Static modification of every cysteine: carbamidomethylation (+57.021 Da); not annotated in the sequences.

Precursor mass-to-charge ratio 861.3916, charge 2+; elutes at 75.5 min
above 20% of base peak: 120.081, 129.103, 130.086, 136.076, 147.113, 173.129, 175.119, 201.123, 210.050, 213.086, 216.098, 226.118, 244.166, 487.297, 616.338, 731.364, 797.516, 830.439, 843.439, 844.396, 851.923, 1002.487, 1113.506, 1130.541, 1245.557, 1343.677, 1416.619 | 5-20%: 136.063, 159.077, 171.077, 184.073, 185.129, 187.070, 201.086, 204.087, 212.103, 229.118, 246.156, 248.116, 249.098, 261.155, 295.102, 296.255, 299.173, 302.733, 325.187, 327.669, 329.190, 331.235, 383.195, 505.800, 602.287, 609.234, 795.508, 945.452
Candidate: GTFGNDQGDVDEGALAR
How sure: firm, 99%
Calculated monoisotopic mass: 1720.7653 Da
Share of listed intensity explained: 38%
Bond coverage: 12 of 16
Protein: Structural maintenance of chromosomes protein 6 homolog smc-6 (smc-6, G5EG17)
Residues: 670-686
Organism: Caenorhabditis elegans
Fragment annotation: 120.081 -> immonium F; 159.077 -> b2; 175.119 -> y1; 246.156 -> y2; 487.297 -> y5; 616.338 -> y6; 731.364 -> y7; 830.439 -> y8; 945.452 -> y9; 1002.487 -> y10; 1113.506 -> y11-NH3; 1130.541 -> y11; 1245.557 -> y12; 1416.619 -> y14

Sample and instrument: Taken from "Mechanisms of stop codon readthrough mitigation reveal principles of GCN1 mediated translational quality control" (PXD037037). Species in the dataset: Caenorhabditis elegans and Homo sapiens. Peptides were generated by digestion with trypsin. Measured on Q Exactive HF (HCD).